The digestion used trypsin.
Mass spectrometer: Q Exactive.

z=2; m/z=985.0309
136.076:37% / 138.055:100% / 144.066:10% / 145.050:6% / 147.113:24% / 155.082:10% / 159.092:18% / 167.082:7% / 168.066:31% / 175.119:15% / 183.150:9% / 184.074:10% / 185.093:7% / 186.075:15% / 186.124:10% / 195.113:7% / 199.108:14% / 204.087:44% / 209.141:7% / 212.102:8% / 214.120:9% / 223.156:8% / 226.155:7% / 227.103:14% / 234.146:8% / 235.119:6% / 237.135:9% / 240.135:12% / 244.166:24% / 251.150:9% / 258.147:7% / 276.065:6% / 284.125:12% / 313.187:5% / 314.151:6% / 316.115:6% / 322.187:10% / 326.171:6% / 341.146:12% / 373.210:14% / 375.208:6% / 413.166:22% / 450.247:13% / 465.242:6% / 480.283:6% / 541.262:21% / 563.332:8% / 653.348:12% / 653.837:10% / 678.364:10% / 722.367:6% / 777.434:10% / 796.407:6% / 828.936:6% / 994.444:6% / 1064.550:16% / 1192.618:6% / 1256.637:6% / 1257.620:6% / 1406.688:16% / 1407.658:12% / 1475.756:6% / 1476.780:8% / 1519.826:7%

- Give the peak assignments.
  147.113: y1 +K | 234.146: y2 +S | 480.283: y4 +FV | 1064.550: y9 | 1519.826: y13 | 828.936: y14(2+) +H | 214.120: b2 +NV | 313.187: b3 +V | 450.247: b4 +H | 563.332: b5 +L | 678.364: b6 +D | 777.434: b7 +V | 186.124: a2

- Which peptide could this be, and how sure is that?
  NVVHLDVKPENIMFVSK (99%)

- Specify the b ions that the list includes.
  b2, b3, b4, b5, b6 and b7.